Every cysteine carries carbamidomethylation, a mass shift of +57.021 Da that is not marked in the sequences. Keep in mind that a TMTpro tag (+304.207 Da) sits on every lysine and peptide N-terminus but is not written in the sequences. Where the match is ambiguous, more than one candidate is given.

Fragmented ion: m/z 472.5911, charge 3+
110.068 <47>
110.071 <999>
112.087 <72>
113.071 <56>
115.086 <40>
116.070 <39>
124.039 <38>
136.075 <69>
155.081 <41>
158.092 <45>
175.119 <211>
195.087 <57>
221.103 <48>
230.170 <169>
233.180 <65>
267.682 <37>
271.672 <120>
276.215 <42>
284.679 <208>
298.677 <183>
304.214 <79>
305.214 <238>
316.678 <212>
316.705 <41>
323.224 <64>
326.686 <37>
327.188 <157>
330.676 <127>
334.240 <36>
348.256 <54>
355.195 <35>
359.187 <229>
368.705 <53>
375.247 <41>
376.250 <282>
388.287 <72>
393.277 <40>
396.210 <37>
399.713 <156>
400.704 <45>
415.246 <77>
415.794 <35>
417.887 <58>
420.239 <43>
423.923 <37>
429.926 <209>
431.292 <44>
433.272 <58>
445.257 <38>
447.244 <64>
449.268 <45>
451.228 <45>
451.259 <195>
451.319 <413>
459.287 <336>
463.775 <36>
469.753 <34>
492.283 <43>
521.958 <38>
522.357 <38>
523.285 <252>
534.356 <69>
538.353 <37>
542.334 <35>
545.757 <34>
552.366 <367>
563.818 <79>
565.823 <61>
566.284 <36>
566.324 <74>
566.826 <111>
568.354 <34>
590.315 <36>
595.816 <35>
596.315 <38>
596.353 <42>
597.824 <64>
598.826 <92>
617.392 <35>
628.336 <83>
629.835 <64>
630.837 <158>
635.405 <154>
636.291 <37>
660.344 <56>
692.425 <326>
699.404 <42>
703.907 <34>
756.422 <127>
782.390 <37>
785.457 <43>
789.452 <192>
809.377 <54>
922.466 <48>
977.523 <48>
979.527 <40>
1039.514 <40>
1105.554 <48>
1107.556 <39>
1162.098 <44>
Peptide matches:
* AM[Oxidation]HGM[Oxidation]TK (prob. 99%)
Molecular formula: C47[13C]14H104N12[15N]4O17S2; Monoisotopic mass: 1414.7558 Da; Mass error: -3.0 ppm; Backbone bonds with an ion: 6 of 6; Organism: Homo sapiens
Fragment ions:
- 110.071: H immonium
- 451.319: y1
- 552.366: y2
- 459.287: b2-64
- 692.425: y4-64
- 376.250: b1
- 523.285: b2
- 305.214: cleaved tag
- 359.187: b4^2+
- 451.259: parent-64^3+
- 635.405: y3-64
- 330.676: b3^2+
- 756.422: y4
- 415.246: y5-64^2+
- 534.356: y2-18
- 447.244: y5^2+
- 660.344: b3
- 348.256: a1
- 699.404: y3
- 267.682: y2-18^2+

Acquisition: The sample is from Homo sapiens. Protease used: trypsin. Which instrument and fragmentation? Orbitrap Exploris 480 and HCD.